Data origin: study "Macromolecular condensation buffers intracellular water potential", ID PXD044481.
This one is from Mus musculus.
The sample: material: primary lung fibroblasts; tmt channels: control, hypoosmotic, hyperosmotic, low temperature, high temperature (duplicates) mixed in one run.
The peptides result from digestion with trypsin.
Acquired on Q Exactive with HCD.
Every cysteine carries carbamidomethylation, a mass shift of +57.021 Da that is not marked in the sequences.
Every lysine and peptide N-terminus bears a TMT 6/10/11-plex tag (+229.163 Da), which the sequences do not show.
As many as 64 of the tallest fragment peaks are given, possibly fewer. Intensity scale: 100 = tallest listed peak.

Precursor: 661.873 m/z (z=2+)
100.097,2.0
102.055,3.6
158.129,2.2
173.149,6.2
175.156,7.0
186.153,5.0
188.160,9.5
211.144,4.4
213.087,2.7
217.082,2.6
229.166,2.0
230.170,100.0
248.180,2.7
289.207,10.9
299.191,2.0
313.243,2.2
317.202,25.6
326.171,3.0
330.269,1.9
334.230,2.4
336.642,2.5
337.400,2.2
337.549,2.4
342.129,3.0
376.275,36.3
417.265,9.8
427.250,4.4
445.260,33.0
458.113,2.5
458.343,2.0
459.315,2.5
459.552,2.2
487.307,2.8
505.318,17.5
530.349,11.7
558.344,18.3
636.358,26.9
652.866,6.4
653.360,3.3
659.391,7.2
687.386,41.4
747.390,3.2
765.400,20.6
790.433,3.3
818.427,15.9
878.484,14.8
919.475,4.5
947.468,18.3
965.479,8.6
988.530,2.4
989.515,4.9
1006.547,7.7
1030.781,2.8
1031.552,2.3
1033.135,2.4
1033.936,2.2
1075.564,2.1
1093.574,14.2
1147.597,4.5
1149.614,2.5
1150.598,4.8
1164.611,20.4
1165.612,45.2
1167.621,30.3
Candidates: {"SQLEMEK": 0.99}
Mods: only the fixed ones; Calculated mass: 1321.7317 Da; Explained intensity: 67%; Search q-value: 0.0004; From protein: Protein phosphatase 1 regulatory subunit 12A (Ppp1r12a, Q9DBR7); Protein positions: 977-983; Taxon: Mus musculus; Neutral mass: 1321.731 Da
Explained peaks:
100.097,2.0 unassigned
102.055,3.6 Imm-E
158.129,2.2 unassigned
173.149,6.2 unassigned
175.156,7.0 unassigned
186.153,5.0 unassigned
188.160,9.5 unassigned
211.144,4.4 unassigned
213.087,2.7 unassigned
217.082,2.6 unassigned
229.166,2.0 unassigned
230.170,100.0 tag ion
248.180,2.7 unassigned
289.207,10.9 a1
299.191,2.0 unassigned
313.243,2.2 unassigned
317.202,25.6 b1
326.171,3.0 unassigned
330.269,1.9 unassigned
334.230,2.4 unassigned
336.642,2.5 unassigned
337.400,2.2 unassigned
337.549,2.4 unassigned
342.129,3.0 unassigned
376.275,36.3 y1
417.265,9.8 a2
427.250,4.4 b2-18
445.260,33.0 b2
458.113,2.5 unassigned
458.343,2.0 unassigned
459.315,2.5 unassigned
459.552,2.2 unassigned
487.307,2.8 y2-18
505.318,17.5 y2
530.349,11.7 a3
558.344,18.3 b3
636.358,26.9 y3
652.866,6.4 p-18(2+)
653.360,3.3 p-17(2+)
659.391,7.2 a4
687.386,41.4 b4
747.390,3.2 y4-18
765.400,20.6 y4
790.433,3.3 a5
818.427,15.9 b5
878.484,14.8 y5
919.475,4.5 a6
947.468,18.3 b6
965.479,8.6 unassigned
988.530,2.4 y6-18
989.515,4.9 y6-17
1006.547,7.7 y6
1030.781,2.8 unassigned
1031.552,2.3 unassigned
1033.135,2.4 unassigned
1033.936,2.2 unassigned
1075.564,2.1 unassigned
1093.574,14.2 unassigned
1147.597,4.5 unassigned
1149.614,2.5 unassigned
1150.598,4.8 unassigned
1164.611,20.4 unassigned
1165.612,45.2 unassigned
1167.621,30.3 unassigned